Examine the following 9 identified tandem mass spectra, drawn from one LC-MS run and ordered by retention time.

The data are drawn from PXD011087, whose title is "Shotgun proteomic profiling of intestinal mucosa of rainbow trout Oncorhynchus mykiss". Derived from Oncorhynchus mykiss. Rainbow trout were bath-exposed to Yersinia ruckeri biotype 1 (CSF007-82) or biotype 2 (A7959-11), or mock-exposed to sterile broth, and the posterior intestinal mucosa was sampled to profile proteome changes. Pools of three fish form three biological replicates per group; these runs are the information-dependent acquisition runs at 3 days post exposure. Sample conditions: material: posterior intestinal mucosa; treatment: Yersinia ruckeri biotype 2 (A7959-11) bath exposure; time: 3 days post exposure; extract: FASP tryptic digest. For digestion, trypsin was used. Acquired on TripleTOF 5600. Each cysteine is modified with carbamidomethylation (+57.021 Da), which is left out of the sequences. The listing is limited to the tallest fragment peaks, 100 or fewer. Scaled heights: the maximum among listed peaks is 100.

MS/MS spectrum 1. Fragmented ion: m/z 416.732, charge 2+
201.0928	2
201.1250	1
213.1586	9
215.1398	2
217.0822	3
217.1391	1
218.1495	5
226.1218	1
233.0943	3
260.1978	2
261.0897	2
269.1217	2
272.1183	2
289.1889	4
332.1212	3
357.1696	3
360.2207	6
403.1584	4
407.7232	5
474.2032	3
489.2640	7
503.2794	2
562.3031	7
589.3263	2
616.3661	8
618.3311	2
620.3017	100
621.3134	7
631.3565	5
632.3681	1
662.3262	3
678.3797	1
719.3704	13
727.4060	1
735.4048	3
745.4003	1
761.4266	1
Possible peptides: {"LVMEAAAK": "99%"}
Fragment assignments: 620.3017 [y6+], 719.3704 [y7+], 213.1586 [b2+], 489.2640 [y5+], 360.2207 [y4+], 407.7232 [precursor-H2O++], 218.1495 [y2+], 289.1889 [y3+], 233.0943 [int ME-CO], 261.0897 [int ME], 201.1250 [y2-NH3+]

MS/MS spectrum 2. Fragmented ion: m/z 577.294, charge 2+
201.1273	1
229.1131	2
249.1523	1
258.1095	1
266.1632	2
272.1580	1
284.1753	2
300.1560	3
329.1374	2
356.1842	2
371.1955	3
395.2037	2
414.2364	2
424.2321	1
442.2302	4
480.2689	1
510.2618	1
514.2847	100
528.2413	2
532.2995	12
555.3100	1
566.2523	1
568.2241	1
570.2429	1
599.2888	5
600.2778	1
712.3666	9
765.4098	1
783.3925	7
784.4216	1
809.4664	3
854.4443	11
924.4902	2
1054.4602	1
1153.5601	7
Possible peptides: {"ADIAALADEHK": "99%"}
Fragment assignments: 854.4443 [y8+], 712.3666 [y6+], 783.3925 [y7+], 599.2888 [y5+], 442.2302 [b5+], 300.1560 [b3+], 371.1955 [b4+], 266.1632 [y2-H2O+], 528.2413 [y4+], 284.1753 [y2+], 395.2037 [y3-H2O+], 414.2364 [a5+], 272.1580 [a3+], 555.3100 [b6+]

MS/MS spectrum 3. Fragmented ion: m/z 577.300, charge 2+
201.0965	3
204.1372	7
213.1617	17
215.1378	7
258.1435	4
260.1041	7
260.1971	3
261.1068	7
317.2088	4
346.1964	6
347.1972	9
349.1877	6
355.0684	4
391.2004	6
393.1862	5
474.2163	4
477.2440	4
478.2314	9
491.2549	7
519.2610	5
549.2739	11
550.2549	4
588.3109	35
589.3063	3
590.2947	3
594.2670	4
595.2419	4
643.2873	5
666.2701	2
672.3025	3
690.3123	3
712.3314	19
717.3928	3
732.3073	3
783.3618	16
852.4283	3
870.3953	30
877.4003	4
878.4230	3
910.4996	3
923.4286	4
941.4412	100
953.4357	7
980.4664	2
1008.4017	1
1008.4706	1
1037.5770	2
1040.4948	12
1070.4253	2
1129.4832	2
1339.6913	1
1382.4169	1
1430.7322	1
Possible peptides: {"LVASAYAMAEK": "99%"}
Fragment assignments: 941.4412 [y9+], 870.3953 [y8+], 712.3314 [y6+], 213.1617 [b2+], 783.3618 [y7+], 1040.4948 [y10+], 549.2739 [y5+], 347.1972 [y3+], 478.2314 [y4+], 258.1435 [y2-H2O+], 923.4286 [y9-H2O+]

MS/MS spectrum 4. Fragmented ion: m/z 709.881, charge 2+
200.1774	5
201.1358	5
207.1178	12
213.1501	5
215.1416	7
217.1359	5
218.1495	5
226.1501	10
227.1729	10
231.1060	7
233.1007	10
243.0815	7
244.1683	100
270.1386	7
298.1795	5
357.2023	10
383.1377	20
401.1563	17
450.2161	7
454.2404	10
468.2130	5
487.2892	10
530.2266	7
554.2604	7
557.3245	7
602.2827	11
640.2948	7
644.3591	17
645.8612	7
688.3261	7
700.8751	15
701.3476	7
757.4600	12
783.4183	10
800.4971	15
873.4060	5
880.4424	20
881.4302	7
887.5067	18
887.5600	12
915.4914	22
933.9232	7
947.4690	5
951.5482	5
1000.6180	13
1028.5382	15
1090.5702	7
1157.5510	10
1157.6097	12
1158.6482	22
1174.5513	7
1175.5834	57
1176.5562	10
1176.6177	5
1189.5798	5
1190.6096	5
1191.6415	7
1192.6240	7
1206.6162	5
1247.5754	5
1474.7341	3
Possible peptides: {"EMGTLSSLIKDPK": "90%"}
Fragment assignments: 244.1683 [y2+], 1175.5834 [b11+], 887.5067 [y8+], 401.1563 [b4-H2O+], 700.8751 [precursor-H2O++], 800.4971 [y7+], 1000.6180 [y9+], 1157.6097 [b11-H2O+], 233.1007 [a2+], 487.2892 [y4+], 243.0815 [b2-H2O+]

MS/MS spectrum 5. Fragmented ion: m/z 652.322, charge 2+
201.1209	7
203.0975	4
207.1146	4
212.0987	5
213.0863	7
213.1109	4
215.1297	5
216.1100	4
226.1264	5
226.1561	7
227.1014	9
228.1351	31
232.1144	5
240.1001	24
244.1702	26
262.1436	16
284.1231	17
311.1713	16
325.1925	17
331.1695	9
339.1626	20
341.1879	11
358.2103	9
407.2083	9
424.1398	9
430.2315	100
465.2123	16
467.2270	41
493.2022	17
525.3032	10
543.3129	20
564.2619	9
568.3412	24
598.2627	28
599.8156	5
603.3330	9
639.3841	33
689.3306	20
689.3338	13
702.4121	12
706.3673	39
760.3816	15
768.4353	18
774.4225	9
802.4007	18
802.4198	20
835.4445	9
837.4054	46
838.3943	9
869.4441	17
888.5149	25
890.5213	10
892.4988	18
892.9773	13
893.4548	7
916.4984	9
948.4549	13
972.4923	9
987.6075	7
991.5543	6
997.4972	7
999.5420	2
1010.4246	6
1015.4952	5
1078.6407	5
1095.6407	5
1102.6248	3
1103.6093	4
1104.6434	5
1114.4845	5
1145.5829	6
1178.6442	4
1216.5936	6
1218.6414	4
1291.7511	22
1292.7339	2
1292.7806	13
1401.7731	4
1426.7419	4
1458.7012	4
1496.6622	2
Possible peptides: {"[Gln->pyro-Glu]-QQVQMYLPADK": "99%"}
Fragment assignments: 430.2315 [y4+], 837.4054 [y7+], 467.2270 [b4+], 706.3673 [y6+], 598.2627 [b5+], 240.1001 [b2+], 339.1626 [b3+], 543.3129 [y5+], 284.1231 [int PAD], 262.1436 [y2+], 311.1713 [a3+], 948.4549 [y8-NH3+], 525.3032 [y5-H2O+]

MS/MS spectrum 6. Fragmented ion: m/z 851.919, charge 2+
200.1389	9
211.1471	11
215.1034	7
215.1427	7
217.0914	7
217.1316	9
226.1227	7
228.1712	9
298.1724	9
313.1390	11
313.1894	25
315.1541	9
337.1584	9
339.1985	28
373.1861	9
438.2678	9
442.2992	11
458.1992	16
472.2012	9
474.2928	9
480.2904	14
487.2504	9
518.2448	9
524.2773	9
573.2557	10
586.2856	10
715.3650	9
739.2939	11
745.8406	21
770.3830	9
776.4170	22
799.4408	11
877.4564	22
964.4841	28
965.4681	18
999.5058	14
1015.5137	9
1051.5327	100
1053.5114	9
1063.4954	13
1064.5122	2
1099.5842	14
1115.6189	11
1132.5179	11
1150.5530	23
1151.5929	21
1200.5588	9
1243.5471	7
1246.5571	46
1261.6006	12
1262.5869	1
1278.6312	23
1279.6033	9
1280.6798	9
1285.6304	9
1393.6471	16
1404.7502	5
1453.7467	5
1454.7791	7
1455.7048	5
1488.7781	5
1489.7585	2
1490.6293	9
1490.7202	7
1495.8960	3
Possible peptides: {"LVPFNDGESTYGLYK": "90%"}
Fragment assignments: 1246.5571 [y11+], 745.8406 [y13++], 1393.6471 [b13+], 480.2904 [y4+], 1132.5179 [y10+], 1262.5869 [b12-H2O+]

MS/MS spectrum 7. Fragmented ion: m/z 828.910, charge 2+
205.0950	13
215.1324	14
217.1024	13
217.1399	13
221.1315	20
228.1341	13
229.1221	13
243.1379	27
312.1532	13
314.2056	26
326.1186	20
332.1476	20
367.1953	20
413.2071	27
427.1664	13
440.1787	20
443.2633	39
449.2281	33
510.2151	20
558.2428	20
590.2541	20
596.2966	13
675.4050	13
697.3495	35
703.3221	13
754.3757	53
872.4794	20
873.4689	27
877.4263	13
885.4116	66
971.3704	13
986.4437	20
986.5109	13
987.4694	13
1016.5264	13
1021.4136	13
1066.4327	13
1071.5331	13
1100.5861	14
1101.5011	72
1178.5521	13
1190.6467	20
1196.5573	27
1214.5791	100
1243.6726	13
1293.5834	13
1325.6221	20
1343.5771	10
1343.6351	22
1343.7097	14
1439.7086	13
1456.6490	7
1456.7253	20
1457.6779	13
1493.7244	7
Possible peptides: {"TVLEIDTMGTFNTSK": "99%"}
Fragment assignments: 1214.5791 [y11+], 1101.5011 [y10+], 885.4116 [y8+], 754.3757 [y7+], 697.3495 [y6+], 449.2281 [y4+], 1196.5573 [y11-H2O+], 314.2056 [b3+], 1343.6351 [y12+], 986.4437 [y9+], 1456.7253 [y13+], 1325.6221 [y12-H2O+], 596.2966 [y5+]

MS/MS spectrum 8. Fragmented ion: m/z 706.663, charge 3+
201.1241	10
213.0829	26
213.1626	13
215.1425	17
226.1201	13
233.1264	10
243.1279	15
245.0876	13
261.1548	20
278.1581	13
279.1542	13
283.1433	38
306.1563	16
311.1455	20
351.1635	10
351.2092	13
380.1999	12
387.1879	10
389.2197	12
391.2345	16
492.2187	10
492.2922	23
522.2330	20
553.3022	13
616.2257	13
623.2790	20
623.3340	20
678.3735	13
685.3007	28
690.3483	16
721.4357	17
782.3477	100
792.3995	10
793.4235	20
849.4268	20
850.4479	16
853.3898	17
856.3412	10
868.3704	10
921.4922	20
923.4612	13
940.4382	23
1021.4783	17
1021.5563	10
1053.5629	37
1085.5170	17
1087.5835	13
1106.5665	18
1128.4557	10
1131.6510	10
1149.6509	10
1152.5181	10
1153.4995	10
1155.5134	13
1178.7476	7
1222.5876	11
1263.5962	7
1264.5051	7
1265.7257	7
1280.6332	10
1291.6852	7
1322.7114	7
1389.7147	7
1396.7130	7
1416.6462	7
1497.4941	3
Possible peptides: {"YFLQASQQMDNNWTLMK": "90%"}
Fragment assignments: 283.1433 [a2+], 492.2922 [y4+], 1021.4783 [y8+], 391.2345 [y3+], 678.3735 [y5+], 278.1581 [y2+], 792.3995 [y6+], 1152.5181 [y9+]

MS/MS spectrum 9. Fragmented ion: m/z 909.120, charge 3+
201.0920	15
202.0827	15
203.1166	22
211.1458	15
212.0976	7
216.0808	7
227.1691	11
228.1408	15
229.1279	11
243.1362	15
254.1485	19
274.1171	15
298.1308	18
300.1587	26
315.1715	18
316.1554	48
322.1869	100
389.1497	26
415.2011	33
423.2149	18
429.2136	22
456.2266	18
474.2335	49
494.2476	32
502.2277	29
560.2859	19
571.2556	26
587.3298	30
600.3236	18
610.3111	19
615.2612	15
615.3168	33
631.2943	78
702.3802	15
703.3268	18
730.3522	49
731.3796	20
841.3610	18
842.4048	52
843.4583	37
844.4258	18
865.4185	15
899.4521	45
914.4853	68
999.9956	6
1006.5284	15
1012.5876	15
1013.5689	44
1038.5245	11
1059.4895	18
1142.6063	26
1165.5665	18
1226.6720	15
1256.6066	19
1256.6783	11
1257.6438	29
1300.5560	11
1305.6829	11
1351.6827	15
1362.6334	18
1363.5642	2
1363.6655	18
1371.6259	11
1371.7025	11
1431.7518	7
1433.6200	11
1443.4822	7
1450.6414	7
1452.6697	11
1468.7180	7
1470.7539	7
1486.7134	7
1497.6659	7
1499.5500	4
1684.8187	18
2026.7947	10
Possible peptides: {"LSDWLLSNLPTNDNEVALVHGDFR": "90%"}
Fragment assignments: 322.1869 [y2+], 631.2943 [y5+], 914.4853 [y8+], 842.4048 [y15++], 474.2335 [a4+], 730.3522 [y6+], 316.1554 [b3+], 1013.5689 [y9+], 843.4583 [y7+], 415.2011 [int DWL], 615.3168 [b5+], 502.2277 [b4+], 1142.6063 [y10+]